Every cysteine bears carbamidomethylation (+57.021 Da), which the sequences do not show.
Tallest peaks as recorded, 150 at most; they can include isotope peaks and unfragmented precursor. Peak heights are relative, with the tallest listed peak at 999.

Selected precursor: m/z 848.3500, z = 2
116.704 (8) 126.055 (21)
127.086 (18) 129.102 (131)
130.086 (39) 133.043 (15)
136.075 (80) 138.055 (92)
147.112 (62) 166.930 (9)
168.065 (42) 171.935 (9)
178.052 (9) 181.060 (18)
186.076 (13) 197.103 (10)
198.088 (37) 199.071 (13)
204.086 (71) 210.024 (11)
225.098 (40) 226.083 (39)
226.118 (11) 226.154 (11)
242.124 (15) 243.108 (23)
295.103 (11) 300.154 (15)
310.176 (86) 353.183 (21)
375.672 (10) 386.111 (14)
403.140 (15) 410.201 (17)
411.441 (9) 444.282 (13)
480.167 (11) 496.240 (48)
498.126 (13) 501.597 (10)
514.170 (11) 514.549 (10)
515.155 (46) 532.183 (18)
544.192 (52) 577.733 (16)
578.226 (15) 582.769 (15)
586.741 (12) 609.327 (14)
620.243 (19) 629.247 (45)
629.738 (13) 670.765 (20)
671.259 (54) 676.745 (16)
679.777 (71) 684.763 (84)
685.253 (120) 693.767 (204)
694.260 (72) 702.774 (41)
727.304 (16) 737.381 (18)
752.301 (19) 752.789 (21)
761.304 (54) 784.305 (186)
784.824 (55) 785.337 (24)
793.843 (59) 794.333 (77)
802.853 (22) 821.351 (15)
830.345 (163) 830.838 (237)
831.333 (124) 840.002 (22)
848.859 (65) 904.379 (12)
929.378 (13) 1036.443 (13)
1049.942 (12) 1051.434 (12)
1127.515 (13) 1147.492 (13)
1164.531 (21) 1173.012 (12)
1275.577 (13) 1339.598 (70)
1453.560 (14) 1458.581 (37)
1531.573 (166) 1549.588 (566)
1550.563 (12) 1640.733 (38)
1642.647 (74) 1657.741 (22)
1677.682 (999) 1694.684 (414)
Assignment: QNCELFEQLGEYK, carrying a calcium ion in place of two protons (+37.947 Da) at an undetermined site
Confidence: very likely, 90%
Could also be: nothing close
From protein: Albumin (ALB, P02768); Protein positions: 414-426; Protein's organism: Homo sapiens; Observed mass: 1694.685 Da
Peak labels: b12 (1549.588), b12-H2O (1531.573), y1-H2O (129.102), y2 (310.176), imm. Y (136.075), y1 (147.112), y4 (496.240), b4-NH3 (515.155), b2-H2O (225.098), y1-NH3 (130.086), b2-NH3 (226.083), b2 (243.108), y9 (1164.531), y6 (737.381), b4 (532.183), y11(2+) (727.304), int LGE (300.154), imm. C(cam) (133.043), y9(2+) (582.769), b3 (403.140), y5 (609.327), b3-NH3 (386.111), y9-NH3 (1147.492), y10-H2O (1275.577), y7 (904.379), y8 (1051.434), b4-H2O (514.170)

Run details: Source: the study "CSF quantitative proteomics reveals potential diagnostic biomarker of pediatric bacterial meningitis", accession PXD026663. Organism: Homo sapiens. Recorded for this sample: material: cerebrospinal fluid. Protease used: trypsin. Which instrument? Q Exactive. These are deconvoluted peaks, so an ion of higher charge, the precursor included, can appear at its 1+ m/z.